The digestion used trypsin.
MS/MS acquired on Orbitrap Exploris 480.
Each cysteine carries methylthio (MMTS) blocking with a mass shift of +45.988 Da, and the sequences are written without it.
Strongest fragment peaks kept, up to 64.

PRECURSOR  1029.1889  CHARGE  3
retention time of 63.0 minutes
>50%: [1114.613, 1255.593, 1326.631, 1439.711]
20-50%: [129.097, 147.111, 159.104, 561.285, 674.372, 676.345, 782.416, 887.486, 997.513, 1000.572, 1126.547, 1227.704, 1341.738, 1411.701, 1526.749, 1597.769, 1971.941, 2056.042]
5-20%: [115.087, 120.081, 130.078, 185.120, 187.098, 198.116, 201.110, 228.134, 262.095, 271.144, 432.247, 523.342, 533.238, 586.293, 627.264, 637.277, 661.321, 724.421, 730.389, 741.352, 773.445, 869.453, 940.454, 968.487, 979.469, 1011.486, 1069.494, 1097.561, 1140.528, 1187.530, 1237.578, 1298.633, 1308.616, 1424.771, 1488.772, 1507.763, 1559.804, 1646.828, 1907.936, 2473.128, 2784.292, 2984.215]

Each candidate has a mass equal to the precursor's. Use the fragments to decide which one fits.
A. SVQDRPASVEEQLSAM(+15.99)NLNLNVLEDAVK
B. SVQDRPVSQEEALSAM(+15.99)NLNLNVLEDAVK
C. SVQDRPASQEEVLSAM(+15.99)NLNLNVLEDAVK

Best fit: B

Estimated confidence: confident
Labelled peaks:
147.11 → y(1)
432.25 → y(4)
561.29 → y(5)
674.37 → y(6)
773.45 → y(7)
887.49 → y(8)
1000.57 → y(9)
1114.61 → y(10)
1227.70 → y(11)
1341.74 → y(12)
1488.77 → y(13)
1559.80 → y(14)
1646.83 → y(15)
586.29 → b(5)
782.42 → b(7)
869.45 → b(8)
997.51 → b(9)
1126.55 → b(10)
1255.59 → b(11)
1326.63 → b(12)
1439.71 → b(13)
1526.75 → b(14)
1597.77 → b(15)
1971.94 → b(18)
1424.77 → y(13)-64
1237.58 → b(11)-18
1308.62 → b(12)-18
1907.94 → b(18)-64
1411.70 → b(26)-18(2+)
1298.63 → a(12)
228.13 → internal-VQ